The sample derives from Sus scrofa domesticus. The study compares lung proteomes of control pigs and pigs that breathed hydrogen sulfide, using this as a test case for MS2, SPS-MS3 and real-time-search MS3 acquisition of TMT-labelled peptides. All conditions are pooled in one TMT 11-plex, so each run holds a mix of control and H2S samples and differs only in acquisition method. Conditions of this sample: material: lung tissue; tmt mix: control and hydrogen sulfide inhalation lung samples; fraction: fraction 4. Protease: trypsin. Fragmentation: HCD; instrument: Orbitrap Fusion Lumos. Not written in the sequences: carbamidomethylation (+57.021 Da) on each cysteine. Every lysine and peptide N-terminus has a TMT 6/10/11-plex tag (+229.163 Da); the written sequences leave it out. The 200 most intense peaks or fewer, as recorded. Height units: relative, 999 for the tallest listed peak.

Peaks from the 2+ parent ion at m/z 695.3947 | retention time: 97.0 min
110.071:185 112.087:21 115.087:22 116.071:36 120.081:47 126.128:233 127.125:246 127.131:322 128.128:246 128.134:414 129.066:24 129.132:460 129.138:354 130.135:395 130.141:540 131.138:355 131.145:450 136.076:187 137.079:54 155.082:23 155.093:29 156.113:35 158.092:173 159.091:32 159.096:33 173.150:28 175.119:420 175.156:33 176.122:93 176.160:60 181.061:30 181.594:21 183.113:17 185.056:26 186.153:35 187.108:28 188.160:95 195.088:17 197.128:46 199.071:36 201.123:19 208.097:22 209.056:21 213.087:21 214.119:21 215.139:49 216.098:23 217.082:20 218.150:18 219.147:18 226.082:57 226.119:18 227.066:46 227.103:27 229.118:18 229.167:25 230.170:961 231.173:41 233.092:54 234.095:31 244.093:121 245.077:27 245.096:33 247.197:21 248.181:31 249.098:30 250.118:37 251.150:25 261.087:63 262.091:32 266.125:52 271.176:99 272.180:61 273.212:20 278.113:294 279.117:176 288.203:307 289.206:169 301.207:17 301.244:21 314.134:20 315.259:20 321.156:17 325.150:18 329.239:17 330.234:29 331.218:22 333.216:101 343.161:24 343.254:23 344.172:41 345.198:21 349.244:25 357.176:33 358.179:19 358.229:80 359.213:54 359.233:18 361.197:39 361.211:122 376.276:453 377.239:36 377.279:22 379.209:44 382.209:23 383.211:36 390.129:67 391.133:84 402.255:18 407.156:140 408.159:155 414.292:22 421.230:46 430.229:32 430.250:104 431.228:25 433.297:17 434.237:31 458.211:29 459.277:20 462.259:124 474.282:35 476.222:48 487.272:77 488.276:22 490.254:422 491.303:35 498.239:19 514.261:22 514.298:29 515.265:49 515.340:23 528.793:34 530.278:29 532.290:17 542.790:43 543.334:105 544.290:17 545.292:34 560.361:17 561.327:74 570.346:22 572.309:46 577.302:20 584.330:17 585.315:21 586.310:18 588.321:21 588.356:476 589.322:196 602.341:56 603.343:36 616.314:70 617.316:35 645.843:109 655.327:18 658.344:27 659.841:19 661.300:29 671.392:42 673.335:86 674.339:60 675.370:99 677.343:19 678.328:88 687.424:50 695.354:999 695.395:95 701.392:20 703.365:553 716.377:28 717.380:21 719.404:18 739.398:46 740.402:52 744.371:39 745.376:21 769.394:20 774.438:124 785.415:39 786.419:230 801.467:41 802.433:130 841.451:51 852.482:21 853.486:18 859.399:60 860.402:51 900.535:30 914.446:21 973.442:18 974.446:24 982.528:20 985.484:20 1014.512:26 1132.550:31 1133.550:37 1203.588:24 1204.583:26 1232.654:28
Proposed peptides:
1) MEVNVPDK, probability 99%
Modifications: only the fixed ones
Theoretical neutral mass: 1388.7739 Da
Mass error: +0.7 ppm
Matched intensity: 48%
Protein: N-acylneuraminate cytidylyltransferase (CMAS, A0A0B8RZN2)
Location: 343-350
Taxon: Sus scrofa
Order not shown by the fragments: none
Assignments: tag reporter 126.13 | tag reporter 127.13 | tag reporter 127.13 | tag reporter 128.13 | tag reporter 128.13 | tag reporter 129.13 | tag reporter 129.14 | tag reporter 130.14 | tag reporter 130.14 | tag reporter 131.14 | tag reporter 131.15 | tag ion 230.17 | tag ion iso1 231.17 | internal-EVN-H2O 325.15 | a1 333.22 | internal-EVN 343.16 | b1 361.21 | y1 376.28 | y1 iso1 377.28 | a2 462.26 | b2 490.25 | y2 491.30 | a3 561.33 | y3-H2O 570.35 | y3 588.36 | b3 589.32 | a4 675.37 | y4 687.42 | precursor²⁺ 695.40 | b4 703.37 | a5 774.44 | y5 801.47 | b5 802.43 | y6 900.54 | b7 1014.51